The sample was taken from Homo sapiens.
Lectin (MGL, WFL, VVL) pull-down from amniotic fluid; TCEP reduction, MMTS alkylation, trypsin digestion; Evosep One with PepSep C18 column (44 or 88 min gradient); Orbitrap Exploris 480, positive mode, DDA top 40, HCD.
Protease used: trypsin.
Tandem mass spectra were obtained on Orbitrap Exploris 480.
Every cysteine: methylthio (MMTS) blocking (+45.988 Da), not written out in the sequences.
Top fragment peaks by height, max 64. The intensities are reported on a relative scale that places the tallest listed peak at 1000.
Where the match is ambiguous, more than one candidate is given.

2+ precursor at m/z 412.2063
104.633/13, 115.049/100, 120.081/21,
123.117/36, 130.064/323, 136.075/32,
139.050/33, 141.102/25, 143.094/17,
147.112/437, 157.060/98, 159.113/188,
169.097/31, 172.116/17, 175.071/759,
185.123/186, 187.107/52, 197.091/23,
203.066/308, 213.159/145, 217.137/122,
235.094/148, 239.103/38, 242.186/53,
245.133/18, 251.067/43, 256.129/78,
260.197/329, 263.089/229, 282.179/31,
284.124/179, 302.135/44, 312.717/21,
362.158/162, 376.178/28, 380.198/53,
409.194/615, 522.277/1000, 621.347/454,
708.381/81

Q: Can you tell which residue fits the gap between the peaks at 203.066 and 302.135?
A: A residue mass of 99.068, that of valine (V), matches the observed gap of 99.069.

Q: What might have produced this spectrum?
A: DSVICLK
Confidence in the match: 0.99

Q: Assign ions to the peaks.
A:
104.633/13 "?", 115.049/100 "?", 120.081/21 "?",
123.117/36 "?", 130.064/323 "?", 136.075/32 "?",
139.050/33 "?", 141.102/25 "?", 143.094/17 "?",
147.112/437 "y1", 157.060/98 "?", 159.113/188 "SV-CO internal",
169.097/31 "SV-H2O internal", 172.116/17 "?", 175.071/759 "a2",
185.123/186 "?", 187.107/52 "SV internal", 197.091/23 "?",
203.066/308 "b2", 213.159/145 "VI internal", 217.137/122 "?",
235.094/148 "IC-CO internal", 239.103/38 "?", 242.186/53 "y2-H2O",
245.133/18 "?", 251.067/43 "?", 256.129/78 "?",
260.197/329 "y2", 263.089/229 "IC internal", 282.179/31 "?",
284.124/179 "b3-H2O", 302.135/44 "b3", 312.717/21 "?",
362.158/162 "VIC internal", 376.178/28 "?", 380.198/53 "?",
409.194/615 "y3", 522.277/1000 "y4", 621.347/454 "y5",
708.381/81 "y6"